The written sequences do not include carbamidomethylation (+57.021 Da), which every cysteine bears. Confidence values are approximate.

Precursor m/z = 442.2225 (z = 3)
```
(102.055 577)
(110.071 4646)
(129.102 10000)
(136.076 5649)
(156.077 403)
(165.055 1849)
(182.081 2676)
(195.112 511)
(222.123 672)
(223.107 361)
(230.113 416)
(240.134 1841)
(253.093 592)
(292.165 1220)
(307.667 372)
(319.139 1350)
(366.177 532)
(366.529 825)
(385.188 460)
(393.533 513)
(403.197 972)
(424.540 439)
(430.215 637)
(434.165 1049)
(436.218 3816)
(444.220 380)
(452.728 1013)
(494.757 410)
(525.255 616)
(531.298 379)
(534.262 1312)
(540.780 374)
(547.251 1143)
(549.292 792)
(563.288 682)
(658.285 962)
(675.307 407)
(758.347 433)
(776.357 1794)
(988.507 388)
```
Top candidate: EKYKTQIDHY
Certainty: 99%
Precursor mass error: -0.2 ppm | Share of listed intensity explained: 65% | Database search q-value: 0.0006 | Source protein: Reticulon-3 (RTN3, O95197) | Precursor neutral mass: 1323.646 Da
Ions assigned: 182.08 (y1) | 319.14 (y2) | 434.17 (y3) | 547.25 (y4) | 675.31 (y5) | 776.36 (y6) | 452.73 (y7++) | 534.26 (y8++) | 658.29 (y5-NH3) | 758.35 (y6-H2O) | 444.22 (y7-NH3++) | 525.26 (y8-H2O++) | 240.13 (b2-H2O) | 403.20 (b3-H2O) | 988.51 (b8-H2O) | 494.76 (b8-H2O++) | 563.29 (b9-H2O++) | 102.06 (a1) | 436.22 (precursor-H2O+++) | 230.11 (internal-TQ) | 253.09 (internal-DH) | 292.17 (internal-KY) | 366.18 (internal-IDH) | 110.07 (imm H) | 136.08 (imm Y)

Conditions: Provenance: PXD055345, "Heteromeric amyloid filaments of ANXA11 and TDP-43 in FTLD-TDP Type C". The material is from Homo sapiens. Experimental condition: material: prefrontal cortex, sarkosyl-insoluble filament extract; clinical group: FTLD-TDP type C; extract: sarkosyl-insoluble, chymotrypsin digest; fraction: 1. The enzyme used for digestion was chymotrypsin. Mass spectrometer Q Exactive Plus, fragmentation HCD.